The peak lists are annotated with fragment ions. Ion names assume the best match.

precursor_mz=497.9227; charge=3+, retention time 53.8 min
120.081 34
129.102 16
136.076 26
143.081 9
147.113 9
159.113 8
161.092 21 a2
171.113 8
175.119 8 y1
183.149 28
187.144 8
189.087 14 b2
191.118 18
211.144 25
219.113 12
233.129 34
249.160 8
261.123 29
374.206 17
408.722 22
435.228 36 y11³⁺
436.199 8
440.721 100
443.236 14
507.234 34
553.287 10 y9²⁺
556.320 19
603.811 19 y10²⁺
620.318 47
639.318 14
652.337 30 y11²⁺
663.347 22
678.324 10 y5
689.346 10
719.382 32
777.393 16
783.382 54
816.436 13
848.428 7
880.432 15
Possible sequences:
1. TSPTSNLLDKMER (90%)
Modified residues: none
Theoretical neutral mass: 1490.7399 Da
Intensity explained: 17%
Bonds covered: 5 of 12
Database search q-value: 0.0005
Likely also present: LPYLANM(ox)R, charge 2, m/z 497.26; its peaks: 211.144: b2, 374.206: b3, 436.199: y3, 507.234: y4, 620.318: y5, 783.382: y6, 880.432: y7

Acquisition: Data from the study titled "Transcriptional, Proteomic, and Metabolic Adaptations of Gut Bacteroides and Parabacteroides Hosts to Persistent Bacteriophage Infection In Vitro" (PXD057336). Protein cleavage by trypsin. The peptide ions were fragmented by HCD; the mass spectrometer was Orbitrap Exploris 480.